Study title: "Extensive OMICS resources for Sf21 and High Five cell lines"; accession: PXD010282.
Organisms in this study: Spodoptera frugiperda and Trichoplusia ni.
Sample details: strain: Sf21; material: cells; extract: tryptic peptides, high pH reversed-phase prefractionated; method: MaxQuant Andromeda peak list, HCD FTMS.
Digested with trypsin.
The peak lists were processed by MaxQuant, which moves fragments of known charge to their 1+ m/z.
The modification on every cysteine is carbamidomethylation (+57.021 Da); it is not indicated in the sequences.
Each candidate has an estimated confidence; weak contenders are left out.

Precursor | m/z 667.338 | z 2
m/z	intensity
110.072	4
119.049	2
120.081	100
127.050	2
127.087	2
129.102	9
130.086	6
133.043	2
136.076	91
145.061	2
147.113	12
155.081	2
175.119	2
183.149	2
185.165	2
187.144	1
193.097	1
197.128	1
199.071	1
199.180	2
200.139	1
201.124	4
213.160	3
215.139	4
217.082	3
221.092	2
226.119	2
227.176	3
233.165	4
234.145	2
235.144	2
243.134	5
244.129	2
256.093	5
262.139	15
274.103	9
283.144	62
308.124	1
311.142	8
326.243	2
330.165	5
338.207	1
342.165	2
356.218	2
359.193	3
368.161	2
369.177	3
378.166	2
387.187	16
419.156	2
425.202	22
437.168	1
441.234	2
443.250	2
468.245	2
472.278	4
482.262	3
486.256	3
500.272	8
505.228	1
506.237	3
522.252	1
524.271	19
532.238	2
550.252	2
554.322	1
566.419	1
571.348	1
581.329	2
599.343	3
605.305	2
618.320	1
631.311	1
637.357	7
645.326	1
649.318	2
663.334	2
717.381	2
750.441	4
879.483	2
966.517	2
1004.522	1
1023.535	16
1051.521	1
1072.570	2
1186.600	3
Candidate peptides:
1. FYGSELIVYDK (confidence 99%)
Molecular formula: C64H92N12O19; Bonds covered: 10 of 10; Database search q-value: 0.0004; Order not fixed by the main ion series: none
Assigned peaks: 147.113 y1+ | 262.139 y2+ | 425.202 y3+ | 524.271 y4+ | 637.357 y5+ | 750.441 y6+ | 879.483 y7+ | 966.517 y8+ | 1023.535 y9+ | 1186.600 y10+ | 311.142 b2+ | 368.161 b3+ | 129.102 y1-H2O+ | 130.086 y1-NH3+ | 244.129 y2-H2O+ | 283.144 a2+ | 127.050 int. GS-H2O | 145.061 int. GS | 185.165 int. IV-CO | 193.097 int. YG-CO | 199.071 int. SE-H2O | 199.180 int. LI-CO | 213.160 int. IV | 215.139 int. EL-CO | 217.082 int. SE | 221.092 int. YG | 227.176 int. LI | 243.134 int. EL | 256.093 int. GSE-H2O | 274.103 int. GSE | 308.124 int. YGS | 326.243 int. LIV | 330.165 int. SEL | 338.207 int. ELI-H2O | 356.218 int. ELI | 378.166 int. VYD | 387.187 int. GSEL | 437.168 int. YGSE | 443.250 int. SELI | 120.081 Imm-F | 136.076 Imm-Y